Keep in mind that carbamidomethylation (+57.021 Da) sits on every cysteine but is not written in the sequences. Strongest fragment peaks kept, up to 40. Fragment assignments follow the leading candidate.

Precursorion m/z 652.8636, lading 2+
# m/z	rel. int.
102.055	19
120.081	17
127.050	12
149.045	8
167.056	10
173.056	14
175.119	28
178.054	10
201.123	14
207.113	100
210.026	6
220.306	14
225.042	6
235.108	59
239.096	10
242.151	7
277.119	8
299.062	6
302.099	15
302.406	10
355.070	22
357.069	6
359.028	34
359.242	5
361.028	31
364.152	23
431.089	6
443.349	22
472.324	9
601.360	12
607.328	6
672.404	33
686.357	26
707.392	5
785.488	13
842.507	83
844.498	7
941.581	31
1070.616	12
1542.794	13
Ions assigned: 175.119 (y1), 359.242 (y3), 472.324 (y4), 601.360 (y5), 672.404 (y6), 785.488 (y7), 842.507 (y8), 941.581 (y9), 1070.616 (y10), 235.108 (b2), 364.152 (b3), 686.357 (b7-H2O), 207.113 (a2), 242.151 (internal GLA), 277.119 (internal FE), 102.055 (immonium E), 120.081 (immonium F)
Candidate peptides:
#1 SFEVGLAEIAIR [very strong, 99%]
PTMs: none
Precursor mass error: -0.7 ppm
Share of listed intensity explained: 63%
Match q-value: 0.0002

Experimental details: Digestion enzyme: trypsin. MS used: Orbitrap Fusion. Processing: isotope clusters collapsed and converted to charge 1; other peaks left as measured.